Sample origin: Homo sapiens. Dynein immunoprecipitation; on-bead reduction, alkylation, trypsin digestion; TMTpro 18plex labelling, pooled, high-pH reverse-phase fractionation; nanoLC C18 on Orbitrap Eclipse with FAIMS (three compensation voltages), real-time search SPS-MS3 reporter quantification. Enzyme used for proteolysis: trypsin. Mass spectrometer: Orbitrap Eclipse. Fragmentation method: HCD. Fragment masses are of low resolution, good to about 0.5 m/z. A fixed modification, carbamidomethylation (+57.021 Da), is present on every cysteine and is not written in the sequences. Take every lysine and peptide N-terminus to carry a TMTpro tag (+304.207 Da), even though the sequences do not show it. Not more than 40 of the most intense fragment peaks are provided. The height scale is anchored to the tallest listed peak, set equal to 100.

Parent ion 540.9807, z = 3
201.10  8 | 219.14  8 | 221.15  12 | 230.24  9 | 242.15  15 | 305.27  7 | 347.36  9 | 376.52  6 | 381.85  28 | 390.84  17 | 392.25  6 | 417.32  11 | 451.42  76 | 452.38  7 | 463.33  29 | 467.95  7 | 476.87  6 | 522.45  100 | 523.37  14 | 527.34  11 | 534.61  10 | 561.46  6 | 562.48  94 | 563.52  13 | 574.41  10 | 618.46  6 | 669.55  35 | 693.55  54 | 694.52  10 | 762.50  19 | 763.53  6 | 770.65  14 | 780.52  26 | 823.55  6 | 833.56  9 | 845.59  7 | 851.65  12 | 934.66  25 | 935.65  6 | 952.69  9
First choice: SAVMSATFAK [near certain]
PTMs: only the fixed ones
Formula: C60[13C]14H123N13[15N]4O20S
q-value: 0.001
Protein: Cytoplasmic dynein 1 intermediate chain 2 (DYNC1I2, Q13409)
Location: 333-342
Protein's organism: Homo sapiens
Precursor neutral mass: 1619.920 Da
Cleavage: one end was not made by the enzyme
Residues the ladder does not order: none
What each peak is:
201.10  8 <n/a> | 219.14  8 <n/a> | 221.15  12 <n/a> | 230.24  9 <n/a> | 242.15  15 <n/a> | 305.27  7 <n/a> | 347.36  9 <b4^2> | 376.52  6 <n/a> | 381.85  28 <b5-H2O^2> | 390.84  17 <b5^2> | 392.25  6 <b1> | 417.32  11 <b6-H2O^2> | 451.42  76 <y1> | 452.38  7 <y1+i> | 463.33  29 <b2> | 467.95  7 <b7-H2O^2> | 476.87  6 <b7^2> | 522.45  100 <y2> | 523.37  14 <y2+i> | 527.34  11 <n/a> | 534.61  10 <n/a> | 561.46  6 <n/a> | 562.48  94 <b3> | 563.52  13 <b3+i> | 574.41  10 <n/a> | 618.46  6 <n/a> | 669.55  35 <y3> | 693.55  54 <b4> | 694.52  10 <b4+i> | 762.50  19 <b5-H2O> | 763.53  6 <b5-H2O+i> | 770.65  14 <y4> | 780.52  26 <b5> | 823.55  6 <n/a> | 833.56  9 <b6-H2O> | 845.59  7 <n/a> | 851.65  12 <b6> | 934.66  25 <n/a> | 935.65  6 <n/a> | 952.69  9 <b7>